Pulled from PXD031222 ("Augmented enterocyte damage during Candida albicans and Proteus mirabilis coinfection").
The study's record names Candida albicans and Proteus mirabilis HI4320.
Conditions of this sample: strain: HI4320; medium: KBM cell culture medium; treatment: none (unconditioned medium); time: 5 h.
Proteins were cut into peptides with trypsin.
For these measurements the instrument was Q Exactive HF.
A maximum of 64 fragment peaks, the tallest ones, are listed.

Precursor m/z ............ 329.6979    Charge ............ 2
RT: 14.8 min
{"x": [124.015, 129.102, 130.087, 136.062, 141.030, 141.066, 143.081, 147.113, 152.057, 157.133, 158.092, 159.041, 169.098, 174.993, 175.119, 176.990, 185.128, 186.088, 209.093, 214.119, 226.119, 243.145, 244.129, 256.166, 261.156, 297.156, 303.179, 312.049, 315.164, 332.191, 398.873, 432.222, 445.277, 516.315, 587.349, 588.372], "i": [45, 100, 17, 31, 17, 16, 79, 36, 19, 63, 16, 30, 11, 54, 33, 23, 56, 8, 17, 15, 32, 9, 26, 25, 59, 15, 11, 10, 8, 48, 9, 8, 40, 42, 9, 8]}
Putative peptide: AAALANK
Reliability: confident
Could also be: none close
Chemical formula: C28H51N9O9
Monoisotopic mass: 657.3810 Da
Share of listed intensity explained: 49%
Backbone bonds with an ion: 6 of 6
Taxon: Proteus mirabilis
Labelled peaks: 147.113 -> y1 | 261.156 -> y2 | 332.191 -> y3 | 445.277 -> y4 | 516.315 -> y5 | 587.349 -> y6 | 143.081 -> b2 | 214.119 -> b3 | 129.102 -> y1-H2O | 130.087 -> y1-NH3 | 243.145 -> y2-H2O | 244.129 -> y2-NH3 | 315.164 -> y3-NH3 | 256.166 -> int. AAL